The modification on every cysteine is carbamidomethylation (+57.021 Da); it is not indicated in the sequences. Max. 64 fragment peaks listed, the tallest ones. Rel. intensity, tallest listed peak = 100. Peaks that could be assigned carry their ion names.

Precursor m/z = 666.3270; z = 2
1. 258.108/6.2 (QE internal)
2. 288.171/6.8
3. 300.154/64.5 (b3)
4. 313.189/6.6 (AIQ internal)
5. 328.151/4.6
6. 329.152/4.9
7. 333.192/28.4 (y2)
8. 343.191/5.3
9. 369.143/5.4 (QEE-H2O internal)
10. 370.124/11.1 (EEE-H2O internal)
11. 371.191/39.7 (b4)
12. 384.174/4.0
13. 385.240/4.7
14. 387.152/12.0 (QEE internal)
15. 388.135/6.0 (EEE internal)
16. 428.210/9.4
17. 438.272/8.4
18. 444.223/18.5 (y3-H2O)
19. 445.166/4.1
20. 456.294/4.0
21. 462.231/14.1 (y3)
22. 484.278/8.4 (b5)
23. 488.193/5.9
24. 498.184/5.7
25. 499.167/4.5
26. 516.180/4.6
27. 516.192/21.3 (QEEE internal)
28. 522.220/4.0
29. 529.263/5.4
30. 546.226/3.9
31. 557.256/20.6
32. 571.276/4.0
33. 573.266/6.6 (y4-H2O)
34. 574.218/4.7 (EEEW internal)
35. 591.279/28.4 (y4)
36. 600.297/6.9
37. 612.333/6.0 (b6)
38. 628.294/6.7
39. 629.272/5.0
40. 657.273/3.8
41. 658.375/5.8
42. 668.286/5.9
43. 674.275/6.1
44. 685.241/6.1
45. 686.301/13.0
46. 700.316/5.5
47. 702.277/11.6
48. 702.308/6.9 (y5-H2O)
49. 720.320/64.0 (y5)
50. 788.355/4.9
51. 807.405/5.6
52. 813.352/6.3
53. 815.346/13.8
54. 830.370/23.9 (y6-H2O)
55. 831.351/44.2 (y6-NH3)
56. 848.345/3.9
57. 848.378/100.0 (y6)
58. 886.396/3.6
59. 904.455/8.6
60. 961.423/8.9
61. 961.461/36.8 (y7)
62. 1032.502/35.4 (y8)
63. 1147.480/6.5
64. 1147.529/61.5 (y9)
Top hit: AIDAIQEEEWK, probability 0.99
Formula: C59H90N14O21; Calculated mass: 1330.6405 Da; Share of listed intensity explained: 72%; Bond coverage: 8 of 10; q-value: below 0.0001; Organism: Schizosaccharomyces pombe; Residues whose order the peaks leave open: A1-I2, W10-K11

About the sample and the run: The sample was prepared from Schizosaccharomyces pombe 927. Recorded for this sample: material: mitochondria; extract: anti-cMyc immunoprecipitate. The digesting enzyme was trypsin. Data were collected on timsTOF Pro.